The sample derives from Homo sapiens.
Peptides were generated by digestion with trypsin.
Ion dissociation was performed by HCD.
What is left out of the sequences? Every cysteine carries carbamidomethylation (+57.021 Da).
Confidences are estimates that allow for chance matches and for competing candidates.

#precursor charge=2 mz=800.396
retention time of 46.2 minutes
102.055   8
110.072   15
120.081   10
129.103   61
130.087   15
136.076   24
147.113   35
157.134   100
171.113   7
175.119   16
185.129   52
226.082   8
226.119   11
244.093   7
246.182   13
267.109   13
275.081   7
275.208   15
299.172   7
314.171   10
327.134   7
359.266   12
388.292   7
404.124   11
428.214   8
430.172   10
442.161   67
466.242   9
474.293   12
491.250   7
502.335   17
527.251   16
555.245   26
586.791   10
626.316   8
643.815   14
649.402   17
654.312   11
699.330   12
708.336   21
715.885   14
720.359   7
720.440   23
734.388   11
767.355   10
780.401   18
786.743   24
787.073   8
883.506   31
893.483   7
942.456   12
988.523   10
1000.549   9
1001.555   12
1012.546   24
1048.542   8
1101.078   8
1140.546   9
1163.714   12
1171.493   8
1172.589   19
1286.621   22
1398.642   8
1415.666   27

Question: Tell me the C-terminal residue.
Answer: Lysine, i.e. K.

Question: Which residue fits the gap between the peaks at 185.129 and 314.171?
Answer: The interval measures 129.042 and matches glutamate (E), residue mass 129.043.

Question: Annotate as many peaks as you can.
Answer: 157.13 (a2) | 129.10 (y1-H2O) | 185.13 (b2) | 147.11 (y1) | 883.51 (y7) | 1415.67 (y11) | 1012.55 (y8) | 136.08 (Imm-Y) | 720.44 (y6) | 1286.62 (y10) | 708.34 (y11 2+) | 502.34 (y4) | 649.40 (y5) | 275.21 (y2) | 130.09 (y1-NH3) | 643.82 (y10 2+) | 699.33 (y11-H2O 2+) | 404.12 (int(ENC)) | 586.79 (y9 2+) | 314.17 (b3) | 120.08 (Imm-F) | 226.08 (int(EN-H2O)) | 102.06 (Imm-E) | 428.21 (b4) | 1398.64 (y11-NH3) | 244.09 (int(EN)) | 388.29 (y3) | 275.08 (int(NC))

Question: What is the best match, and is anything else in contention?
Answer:
  AIENCEYAFNLKK - 0.99